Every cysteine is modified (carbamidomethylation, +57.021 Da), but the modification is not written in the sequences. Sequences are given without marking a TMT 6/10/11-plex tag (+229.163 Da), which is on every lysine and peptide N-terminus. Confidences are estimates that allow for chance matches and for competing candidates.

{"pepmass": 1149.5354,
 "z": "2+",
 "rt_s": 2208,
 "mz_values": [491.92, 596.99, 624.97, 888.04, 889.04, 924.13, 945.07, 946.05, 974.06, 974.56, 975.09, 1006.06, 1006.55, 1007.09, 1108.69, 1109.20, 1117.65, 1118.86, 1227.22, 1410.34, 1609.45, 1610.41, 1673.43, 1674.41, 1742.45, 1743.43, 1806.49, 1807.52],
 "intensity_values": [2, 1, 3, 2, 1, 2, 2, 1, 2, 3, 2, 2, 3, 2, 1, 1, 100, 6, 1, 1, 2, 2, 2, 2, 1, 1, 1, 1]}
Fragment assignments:
491.92 y4
888.04 y8
1006.55 y20^2+
624.97 b5
924.13 b8 +P[Oxidation]GE
1410.34 b13
1806.49 b17
889.04 y8 13C
1807.52 b17 13C
Possible peptides:
1. GPP[Oxidation]GAP[Oxidation]GEM[Oxidation]GPQGPP[Oxidation]GEP[Oxidation]GFR (30%)

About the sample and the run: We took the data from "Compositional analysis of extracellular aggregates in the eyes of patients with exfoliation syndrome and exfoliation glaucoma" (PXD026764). This sample is of Homo sapiens origin. Recorded for this sample: material: lens capsule; fraction: 17% acetonitrile elution step. Digestion enzyme: trypsin. Fragment spectra were generated by CID and measured on Orbitrap Fusion. The fragment scans are low resolution (about ±0.5 m/z).